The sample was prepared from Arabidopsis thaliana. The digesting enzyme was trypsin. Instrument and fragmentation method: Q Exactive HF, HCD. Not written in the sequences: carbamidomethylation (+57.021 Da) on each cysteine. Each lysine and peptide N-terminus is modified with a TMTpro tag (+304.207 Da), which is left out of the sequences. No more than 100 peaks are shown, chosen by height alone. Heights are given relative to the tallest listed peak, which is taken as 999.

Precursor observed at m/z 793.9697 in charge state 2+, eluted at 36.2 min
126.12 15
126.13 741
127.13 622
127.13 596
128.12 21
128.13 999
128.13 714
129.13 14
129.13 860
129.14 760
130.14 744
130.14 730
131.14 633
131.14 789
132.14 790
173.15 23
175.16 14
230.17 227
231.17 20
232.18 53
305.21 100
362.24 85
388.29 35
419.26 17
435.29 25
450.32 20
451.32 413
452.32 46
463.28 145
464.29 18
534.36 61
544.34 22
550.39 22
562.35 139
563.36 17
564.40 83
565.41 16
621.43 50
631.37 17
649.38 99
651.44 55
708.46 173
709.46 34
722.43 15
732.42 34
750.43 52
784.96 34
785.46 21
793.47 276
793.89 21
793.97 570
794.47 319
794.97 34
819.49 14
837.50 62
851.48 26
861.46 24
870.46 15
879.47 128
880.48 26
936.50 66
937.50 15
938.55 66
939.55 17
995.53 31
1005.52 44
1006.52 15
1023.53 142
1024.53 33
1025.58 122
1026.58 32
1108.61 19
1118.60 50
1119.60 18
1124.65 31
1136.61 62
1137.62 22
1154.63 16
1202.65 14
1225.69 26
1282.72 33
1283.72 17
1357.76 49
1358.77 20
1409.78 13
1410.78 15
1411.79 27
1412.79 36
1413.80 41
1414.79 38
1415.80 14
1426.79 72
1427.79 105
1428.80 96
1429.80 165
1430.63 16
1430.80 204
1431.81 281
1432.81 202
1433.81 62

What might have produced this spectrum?
GTVSTEGSIK (confidence 0.99)

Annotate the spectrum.
451.32 [y1], 564.40 [y2], 651.44 [y3], 708.46 [y4], 837.50 [y5], 419.26 [y5(2+)], 938.55 [y6], 1025.58 [y7], 1124.65 [y8], 1225.69 [y9], 362.24 [b1], 463.28 [b2], 562.35 [b3], 649.38 [b4], 750.43 [b5], 879.47 [b6], 936.50 [b7], 1023.53 [b8], 1136.61 [b9], 819.49 [y5-H2O], 544.34 [b3-H2O], 631.37 [b4-H2O], 732.42 [b5-H2O], 861.46 [b6-H2O], 1005.52 [b8-H2O], 1118.60 [b9-H2O], 435.29 [a2], 534.36 [a3], 722.43 [a5], 851.48 [a6], 995.53 [a8], 1108.61 [a9], 784.96 [precursor-H2O(2+)], 793.97 [precursor(2+)], 305.21 [cleaved tag], 126.12 [tag reporter], 126.13 [tag reporter], 127.13 [tag reporter], 127.13 [tag reporter], 128.12 [tag reporter], 128.13 [tag reporter], 128.13 [tag reporter], 129.13 [tag reporter], 129.13 [tag reporter], 129.14 [tag reporter], 130.14 [tag reporter], 130.14 [tag reporter], 131.14 [tag reporter], 131.14 [tag reporter], 132.14 [tag reporter], 452.32 [y1 isotope], 464.29 [b2 isotope], 563.36 [b3 isotope], 565.41 [y2 isotope], 709.46 [y4 isotope], 785.46 [precursor-H2O(2+) isotope], 794.47 [precursor(2+) isotope], 794.97 [precursor(2+) 2nd isotope], 880.48 [b6 isotope], 937.50 [b7 isotope], 939.55 [y6 isotope], 1006.52 [b8-H2O isotope], 1024.53 [b8 isotope], 1026.58 [y7 isotope], 1119.60 [b9-H2O isotope], 1137.62 [b9 isotope]

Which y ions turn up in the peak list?
y1, y2, y3, y4, y5, y6, y7, y8 and y9.

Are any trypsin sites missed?
No, none.